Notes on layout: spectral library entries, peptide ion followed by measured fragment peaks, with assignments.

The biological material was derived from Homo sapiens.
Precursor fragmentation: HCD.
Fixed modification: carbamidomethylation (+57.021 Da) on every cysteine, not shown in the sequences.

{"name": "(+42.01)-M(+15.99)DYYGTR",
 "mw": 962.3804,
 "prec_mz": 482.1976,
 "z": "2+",
 "peak_list": [[774.3403,999,"y6"],[190.0532,645,"b1"],[496.2509,379,"y4"],[659.3145,341,"y5"],[333.1875,219,"y3"],[305.0800,171,"b2"],[175.1194,109,"y1"],[450.1990,107,"precursor-CH4SO^2"],[136.0756,80,"immonium Y"],[251.1028,79,"DY-CO internal"],[162.0579,79,"a1"],[425.8249,73],[253.1404,61],[148.0423,61],[463.8072,54],[376.1497,52],[441.1915,51],[756.3315,49,"y6-H2O"],[479.2213,47,"y4-NH3"],[241.0808,43,"b2-CH4SO"],[284.0077,26],[316.1603,26,"y3-NH3"],[407.8156,26],[110.0716,25],[120.0807,25],[129.1021,22],[443.8374,22],[158.0919,21,"y1-NH3"],[143.0812,20],[460.2714,20],[276.1663,18,"y2"],[298.1509,18],[468.1379,18,"b3"],[129.0547,17],[213.0863,17],[739.3062,16],[662.3217,16],[644.3233,15],[573.3016,15],[377.2019,14],[404.1461,14,"b3-CH4SO"],[147.1123,13],[436.2909,13],[380.9345,12],[147.0639,11],[279.0988,11,"DY internal"],[442.9830,11],[192.0490,11],[238.8279,10]]}
Estimated probability: 99%